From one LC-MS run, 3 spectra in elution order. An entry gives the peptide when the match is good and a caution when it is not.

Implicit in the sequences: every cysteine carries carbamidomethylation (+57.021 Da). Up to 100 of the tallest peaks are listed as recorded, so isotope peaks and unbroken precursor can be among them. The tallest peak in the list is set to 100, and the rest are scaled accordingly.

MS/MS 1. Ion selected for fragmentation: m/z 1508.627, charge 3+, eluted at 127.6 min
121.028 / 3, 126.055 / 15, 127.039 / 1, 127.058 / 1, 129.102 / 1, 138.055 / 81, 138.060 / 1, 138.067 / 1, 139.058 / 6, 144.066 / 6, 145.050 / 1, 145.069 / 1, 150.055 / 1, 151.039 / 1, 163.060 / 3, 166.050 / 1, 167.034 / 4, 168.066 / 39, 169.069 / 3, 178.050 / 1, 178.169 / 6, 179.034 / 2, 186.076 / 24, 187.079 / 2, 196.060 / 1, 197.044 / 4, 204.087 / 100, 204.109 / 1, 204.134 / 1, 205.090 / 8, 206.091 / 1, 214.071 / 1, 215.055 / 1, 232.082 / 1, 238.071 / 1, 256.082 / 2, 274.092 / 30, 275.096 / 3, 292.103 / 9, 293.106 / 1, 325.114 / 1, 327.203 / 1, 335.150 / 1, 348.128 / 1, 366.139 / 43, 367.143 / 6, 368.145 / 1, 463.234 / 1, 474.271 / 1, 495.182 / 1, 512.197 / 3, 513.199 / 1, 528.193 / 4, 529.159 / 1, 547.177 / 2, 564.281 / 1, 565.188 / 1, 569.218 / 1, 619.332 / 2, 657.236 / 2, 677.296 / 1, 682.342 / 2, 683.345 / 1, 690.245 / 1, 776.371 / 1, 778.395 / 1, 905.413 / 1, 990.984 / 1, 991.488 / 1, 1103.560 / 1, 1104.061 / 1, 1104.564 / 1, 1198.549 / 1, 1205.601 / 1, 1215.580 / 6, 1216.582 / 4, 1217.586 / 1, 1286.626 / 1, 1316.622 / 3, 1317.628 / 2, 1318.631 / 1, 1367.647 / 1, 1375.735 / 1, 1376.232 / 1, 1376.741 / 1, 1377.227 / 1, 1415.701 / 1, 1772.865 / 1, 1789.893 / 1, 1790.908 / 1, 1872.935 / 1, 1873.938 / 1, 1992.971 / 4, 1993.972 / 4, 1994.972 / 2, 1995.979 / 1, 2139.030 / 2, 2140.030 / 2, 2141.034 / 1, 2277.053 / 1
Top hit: no peptide assigned

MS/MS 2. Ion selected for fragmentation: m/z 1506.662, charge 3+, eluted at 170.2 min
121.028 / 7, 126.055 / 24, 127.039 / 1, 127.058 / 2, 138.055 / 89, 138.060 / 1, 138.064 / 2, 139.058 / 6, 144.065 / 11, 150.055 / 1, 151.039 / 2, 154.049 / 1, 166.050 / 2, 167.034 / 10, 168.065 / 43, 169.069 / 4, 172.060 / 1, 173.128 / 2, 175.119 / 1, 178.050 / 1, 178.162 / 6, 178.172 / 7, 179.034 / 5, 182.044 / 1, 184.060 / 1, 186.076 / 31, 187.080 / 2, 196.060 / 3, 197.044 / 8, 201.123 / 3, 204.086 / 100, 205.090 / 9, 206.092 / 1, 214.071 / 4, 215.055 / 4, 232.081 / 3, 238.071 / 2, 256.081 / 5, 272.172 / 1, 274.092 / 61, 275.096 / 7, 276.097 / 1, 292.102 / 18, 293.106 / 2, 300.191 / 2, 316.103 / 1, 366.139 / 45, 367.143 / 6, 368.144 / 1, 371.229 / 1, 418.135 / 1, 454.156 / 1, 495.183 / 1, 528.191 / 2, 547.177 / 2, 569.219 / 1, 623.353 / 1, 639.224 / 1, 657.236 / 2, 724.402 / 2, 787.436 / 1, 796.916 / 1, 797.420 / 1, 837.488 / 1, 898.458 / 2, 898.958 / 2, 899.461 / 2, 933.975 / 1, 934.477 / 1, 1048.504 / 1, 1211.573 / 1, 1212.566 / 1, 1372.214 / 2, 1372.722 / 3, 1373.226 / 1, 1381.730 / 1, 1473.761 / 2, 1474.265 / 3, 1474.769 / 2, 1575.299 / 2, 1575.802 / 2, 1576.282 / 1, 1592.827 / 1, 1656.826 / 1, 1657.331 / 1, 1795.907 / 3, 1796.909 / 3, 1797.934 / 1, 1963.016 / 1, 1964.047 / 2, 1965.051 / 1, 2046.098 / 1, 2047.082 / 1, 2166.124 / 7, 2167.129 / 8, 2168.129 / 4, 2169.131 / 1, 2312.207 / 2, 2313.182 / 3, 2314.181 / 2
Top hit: TVVAPSTEGGLN[Glycan:HexNAc5Hex5Fuc1NeuAc2]LTSTFLR at M+1
Chance of being right: 90%
Share of listed intensity explained: 74%
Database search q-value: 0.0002
Annotation:
HexNAc fragment 138.06
HexNAc fragment isotope 139.06
HexNAc fragment 144.07
HexNAc-2H2O 168.07
HexNAc-2H2O isotope 169.07
a2 173.13
y1 175.12
HexNAc-H2O 186.08
HexNAc-H2O isotope 187.08
b2 201.12
HexNAc 204.09
HexNAc isotope 205.09
HexNAc 2nd isotope 206.09
NeuAc-H2O 274.09
NeuAc-H2O isotope 275.10
NeuAc-H2O 2nd isotope 276.10
NeuAc 292.10
NeuAc isotope 293.11
b3 300.19
HexHexNAc 366.14
HexHexNAc isotope 367.14
HexHexNAc 2nd isotope 368.14
b4 371.23
Hex2HexNAc 528.19
y5 623.35
HexHexNAcNeuAc 657.24
y6 724.40
y15^2 796.92
y15^2 isotope 797.42
y7 837.49
Y1 2166.12
Y1 isotope 2167.13
Y1 2nd isotope 2168.13
Y1 3rd isotope 2169.13
Y1+Fuc 2312.21

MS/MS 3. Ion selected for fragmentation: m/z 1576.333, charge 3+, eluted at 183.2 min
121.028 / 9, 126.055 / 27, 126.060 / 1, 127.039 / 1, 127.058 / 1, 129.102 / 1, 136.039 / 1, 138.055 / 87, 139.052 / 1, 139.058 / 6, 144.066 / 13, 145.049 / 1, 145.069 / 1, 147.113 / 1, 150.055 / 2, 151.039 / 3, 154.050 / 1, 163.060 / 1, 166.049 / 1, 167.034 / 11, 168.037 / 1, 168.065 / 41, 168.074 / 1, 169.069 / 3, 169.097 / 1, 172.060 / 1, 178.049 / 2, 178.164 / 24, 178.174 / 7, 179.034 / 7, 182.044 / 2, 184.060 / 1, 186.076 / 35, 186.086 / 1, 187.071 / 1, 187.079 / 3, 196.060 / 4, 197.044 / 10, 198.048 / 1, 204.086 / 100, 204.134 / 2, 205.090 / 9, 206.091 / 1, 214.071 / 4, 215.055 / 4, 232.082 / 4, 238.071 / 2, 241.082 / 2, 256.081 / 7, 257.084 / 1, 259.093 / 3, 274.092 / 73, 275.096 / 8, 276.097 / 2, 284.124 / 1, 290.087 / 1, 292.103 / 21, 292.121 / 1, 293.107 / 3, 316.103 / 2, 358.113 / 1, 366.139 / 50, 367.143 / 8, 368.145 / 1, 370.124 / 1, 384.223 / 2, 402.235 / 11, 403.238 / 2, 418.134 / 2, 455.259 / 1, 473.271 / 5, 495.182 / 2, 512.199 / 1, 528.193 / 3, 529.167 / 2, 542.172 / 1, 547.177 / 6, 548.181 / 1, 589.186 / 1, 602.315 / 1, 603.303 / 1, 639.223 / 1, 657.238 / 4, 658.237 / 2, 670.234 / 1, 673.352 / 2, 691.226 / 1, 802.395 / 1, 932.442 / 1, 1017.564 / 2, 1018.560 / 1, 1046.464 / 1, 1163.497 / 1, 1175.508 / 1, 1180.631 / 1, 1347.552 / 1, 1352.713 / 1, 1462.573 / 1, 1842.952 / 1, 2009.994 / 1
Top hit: not identified

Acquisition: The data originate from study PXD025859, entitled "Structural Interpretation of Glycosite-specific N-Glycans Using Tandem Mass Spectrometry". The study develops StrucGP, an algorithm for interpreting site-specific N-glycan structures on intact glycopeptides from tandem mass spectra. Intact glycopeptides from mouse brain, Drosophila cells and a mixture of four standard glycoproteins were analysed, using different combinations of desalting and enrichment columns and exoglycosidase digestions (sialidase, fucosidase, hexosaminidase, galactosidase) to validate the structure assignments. Recorded for this sample: organism: Mus musculus; material: brain; treatment: untreated; extract: C18 desalting, MAX then HILIC glycopeptide enrichment. Protease for the digest: trypsin. Data were collected with HCD fragmentation on Orbitrap Fusion Lumos.